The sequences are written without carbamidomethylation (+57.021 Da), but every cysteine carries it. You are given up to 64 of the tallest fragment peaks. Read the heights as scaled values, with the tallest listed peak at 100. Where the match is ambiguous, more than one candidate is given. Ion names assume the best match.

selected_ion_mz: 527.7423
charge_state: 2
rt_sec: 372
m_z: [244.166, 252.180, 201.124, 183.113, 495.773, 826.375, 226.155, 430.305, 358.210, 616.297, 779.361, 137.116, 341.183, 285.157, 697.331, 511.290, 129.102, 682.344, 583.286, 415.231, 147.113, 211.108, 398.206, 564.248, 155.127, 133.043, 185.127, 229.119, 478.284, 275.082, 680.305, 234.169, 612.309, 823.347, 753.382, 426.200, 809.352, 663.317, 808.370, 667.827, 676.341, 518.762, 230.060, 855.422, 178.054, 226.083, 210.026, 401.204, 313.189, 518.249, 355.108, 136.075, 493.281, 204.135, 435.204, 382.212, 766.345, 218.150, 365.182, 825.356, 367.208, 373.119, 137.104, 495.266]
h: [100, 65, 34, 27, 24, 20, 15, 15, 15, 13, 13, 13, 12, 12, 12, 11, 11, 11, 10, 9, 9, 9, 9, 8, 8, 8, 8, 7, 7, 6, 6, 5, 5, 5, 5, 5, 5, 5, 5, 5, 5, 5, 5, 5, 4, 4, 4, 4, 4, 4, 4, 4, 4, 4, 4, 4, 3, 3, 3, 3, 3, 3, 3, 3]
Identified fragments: 137.116 y1-H2O | 155.127 y1 | 201.124 a2 | 211.108 b2-H2O | 229.119 b2 | 234.169 y2-H2O | 252.180 y2 | 367.208 y3 | 583.286 y5 | 680.305 y6-NH3 | 697.331 y6 | 808.370 y7-H2O | 809.352 y7-NH3 | 826.375 y7
First choice: EVENSEDPK(+8) - high, 99%
Elemental formula: C36[13C]6H67N9[15N]2O20; Calculated monoisotopic mass: 1053.4706 Da; Bond coverage: 6 of 8; Neutral mass: 1053.470 Da; Order taken from the database: E1-V2, S5-E6

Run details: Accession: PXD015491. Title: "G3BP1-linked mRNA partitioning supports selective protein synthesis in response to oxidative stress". Organism(s): Homo sapiens. The digesting enzyme was trypsin. Recorded with HCD fragmentation (instrument: Orbitrap Fusion Lumos).